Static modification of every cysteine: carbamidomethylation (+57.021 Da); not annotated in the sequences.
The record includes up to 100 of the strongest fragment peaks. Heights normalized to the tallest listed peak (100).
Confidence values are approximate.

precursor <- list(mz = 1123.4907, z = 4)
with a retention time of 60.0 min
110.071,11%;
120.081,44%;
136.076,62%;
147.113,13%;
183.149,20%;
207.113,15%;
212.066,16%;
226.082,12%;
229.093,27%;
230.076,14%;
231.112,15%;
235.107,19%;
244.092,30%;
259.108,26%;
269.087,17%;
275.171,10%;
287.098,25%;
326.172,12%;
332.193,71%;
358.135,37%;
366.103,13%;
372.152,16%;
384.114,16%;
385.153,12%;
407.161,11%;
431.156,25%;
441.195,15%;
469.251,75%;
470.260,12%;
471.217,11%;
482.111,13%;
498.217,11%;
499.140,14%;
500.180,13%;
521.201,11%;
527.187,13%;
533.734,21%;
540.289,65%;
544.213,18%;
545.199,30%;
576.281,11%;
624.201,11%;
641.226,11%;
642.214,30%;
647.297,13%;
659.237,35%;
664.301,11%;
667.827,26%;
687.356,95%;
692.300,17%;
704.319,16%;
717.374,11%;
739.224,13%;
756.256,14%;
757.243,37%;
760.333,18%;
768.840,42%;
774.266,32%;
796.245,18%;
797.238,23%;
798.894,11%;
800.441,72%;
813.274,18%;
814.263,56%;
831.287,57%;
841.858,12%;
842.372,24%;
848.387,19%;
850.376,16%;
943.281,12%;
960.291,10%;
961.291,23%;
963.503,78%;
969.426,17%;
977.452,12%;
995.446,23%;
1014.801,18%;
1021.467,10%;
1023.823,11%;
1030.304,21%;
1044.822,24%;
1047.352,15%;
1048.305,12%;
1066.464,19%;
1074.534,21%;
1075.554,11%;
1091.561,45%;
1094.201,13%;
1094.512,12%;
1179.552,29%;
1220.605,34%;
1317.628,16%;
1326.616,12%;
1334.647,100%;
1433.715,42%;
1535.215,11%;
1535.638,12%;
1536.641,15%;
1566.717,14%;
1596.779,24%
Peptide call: [Gln->pyro-Glu]-QFGDNNDGM[Oxidation]SFFPIDDNHGVM[Oxidation]AINNEYVNEQYLFAHGGAK (prob. 0.99)
Mods: cyclisation to pyroglutamate on the N-terminus, oxidation on M9 and oxidation on M21; Calculated monoisotopic mass: 4489.9281 Da; Precursor error: +1.3 ppm; Explained intensity: 69%; Bond coverage: 21 of 39; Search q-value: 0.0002
Explained peaks: 110.071 H immonium; 120.081 F immonium; 136.076 Y immonium; 147.113 y1; 207.113 int SF-CO; 226.082 int NE-H2O; 229.093 int NN; 230.076 int DN; 231.112 a2; 235.107 int SF; 244.092 int NE; 259.108 b2; 275.171 y3; 287.098 int GDN; 326.172 int PID; 332.193 y4; 358.135 int NNE; 372.152 int NEQ; 431.156 b4; 441.195 int PIDD; 469.251 y5; 471.217 int INNE; 521.201 int NNEY; 527.187 b5-H2O; 540.289 y6; 545.199 b5; 641.226 b6-H2O; 642.214 b6-NH3; 659.237 b6; 667.827 y12++; 687.356 y7; 692.300 int PIDDNH; 756.256 b7-H2O; 757.243 b7-NH3; 774.266 b7; 798.894 y14++; 800.441 y8; 813.274 b8-H2O; 814.263 b8-NH3; 831.287 b8; 961.291 b9-NH3; 963.503 y9; 977.452 y17++; 1044.822 y28+++; 1047.352 b10-H2O; 1074.534 y10-NH3; 1091.561 y10; 1220.605 y11; 1317.628 y12-NH3; 1334.647 y12; 1433.715 y13; 1566.717 y28++; 1596.779 y14

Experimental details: The digesting enzyme was trypsin. For these measurements the instrument was Q Exactive and fragmentation was done by HCD.